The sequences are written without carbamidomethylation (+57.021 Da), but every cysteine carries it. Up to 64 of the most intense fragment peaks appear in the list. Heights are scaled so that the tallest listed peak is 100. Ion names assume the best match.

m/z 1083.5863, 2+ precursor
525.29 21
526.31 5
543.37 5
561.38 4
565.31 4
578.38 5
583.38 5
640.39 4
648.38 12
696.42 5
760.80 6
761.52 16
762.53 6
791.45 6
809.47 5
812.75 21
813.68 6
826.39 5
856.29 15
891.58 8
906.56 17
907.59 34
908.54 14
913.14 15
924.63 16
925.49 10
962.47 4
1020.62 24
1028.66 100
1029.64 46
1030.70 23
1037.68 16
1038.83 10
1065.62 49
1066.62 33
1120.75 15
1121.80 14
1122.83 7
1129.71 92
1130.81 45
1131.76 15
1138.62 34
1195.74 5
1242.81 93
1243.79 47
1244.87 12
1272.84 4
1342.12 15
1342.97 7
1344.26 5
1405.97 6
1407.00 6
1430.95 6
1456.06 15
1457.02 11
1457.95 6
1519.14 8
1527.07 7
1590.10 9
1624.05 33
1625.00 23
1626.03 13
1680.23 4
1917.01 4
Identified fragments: {"648.38": "y6", "761.52": "y7", "1028.66": "y10", "1129.71": "y11", "1242.81": "y12", "1456.06": "y14", "1527.07": "y15", "1624.05": "y16", "812.75": "y16++", "856.29": "y17++", "913.14": "y18++", "543.37": "b5", "640.39": "b6", "924.63": "b9", "1037.68": "b10", "1138.62": "b11", "1405.97": "b14", "1519.14": "b15", "1590.10": "b16", "525.29": "b5-H2O", "906.56": "b9-H2O", "907.59": "b9-NH3", "1020.62": "b10-NH3", "1120.75": "b11-H2O", "762.53": "y7 isotope", "908.54": "b9-NH3 isotope", "925.49": "b9 isotope", "1029.64": "y10 isotope", "1038.83": "b10 isotope", "1130.81": "y11 isotope", "1243.79": "y12 isotope", "1407.00": "b14 isotope", "1457.02": "y14 isotope", "1625.00": "y16 isotope"}
Best hit: ELVNSPANVLTPAVLAEEATK
Match probability: 99%
Modifications: none | Calculated monoisotopic mass: 2165.1580 Da | Mass error: +0.0 ppm | Intensity explained: 74% | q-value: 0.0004 | Residues whose order the peaks leave open: E1-V3, N8-V9, P12-V14, E17-K21

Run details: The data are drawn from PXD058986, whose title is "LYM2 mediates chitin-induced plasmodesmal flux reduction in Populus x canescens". Organism(s): Populus tremula x Populus alba. The study asks whether poplar LYM2 paralogs and PcLYM2-2 splice variants are made as proteins and bind chitin. Leaf protein extracts of soil-grown grey poplar were enriched on chitin magnetic beads, and the pull-downs were separated by SDS-PAGE, digested in-gel and analysed by LC-MS/MS; there is no control group. Experimental condition: strain: INRA 717-1B4; material: leaf; extract: chitin bead affinity pull-down, SDS-PAGE gel slice in-gel tryptic digest. Enzymatic digestion was performed using trypsin. Acquired on LTQ Orbitrap Velos. Fragment masses are of low resolution, good to about 0.5 m/z.